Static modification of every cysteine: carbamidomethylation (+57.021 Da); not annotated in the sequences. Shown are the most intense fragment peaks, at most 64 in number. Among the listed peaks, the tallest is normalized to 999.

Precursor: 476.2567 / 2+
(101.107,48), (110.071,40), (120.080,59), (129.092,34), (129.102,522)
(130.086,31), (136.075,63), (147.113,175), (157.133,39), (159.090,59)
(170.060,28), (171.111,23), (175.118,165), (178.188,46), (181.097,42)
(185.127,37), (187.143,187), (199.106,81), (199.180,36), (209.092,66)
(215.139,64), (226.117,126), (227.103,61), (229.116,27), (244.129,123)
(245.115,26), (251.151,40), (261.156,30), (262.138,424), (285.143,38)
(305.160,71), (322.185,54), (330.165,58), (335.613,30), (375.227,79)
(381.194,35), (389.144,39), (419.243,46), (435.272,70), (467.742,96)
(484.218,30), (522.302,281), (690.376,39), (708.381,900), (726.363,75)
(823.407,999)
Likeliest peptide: KDWSLFR (0.99)
Formula: C45H66N12O11 | Matched intensity: 57% | Neutral mass: 950.499 Da
Peak identities: a1 at 101.107; imm. F at 120.080; imm. W at 159.090; y1 at 175.118; b2-H2O at 226.117; b2-NH3 at 227.103; b2 at 244.129; y2-NH3 at 305.160; y2 at 322.185; int DWS at 389.144; y3 at 435.272; precursor-NH3²⁺ at 467.742; y4 at 522.302; y5-H2O at 690.376; y5 at 708.381; y6 at 823.407

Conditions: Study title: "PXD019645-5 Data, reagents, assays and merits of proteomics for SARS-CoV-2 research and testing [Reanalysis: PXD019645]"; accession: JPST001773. Digestion: trypsin. Instrument of acquisition: Orbitrap Fusion Lumos.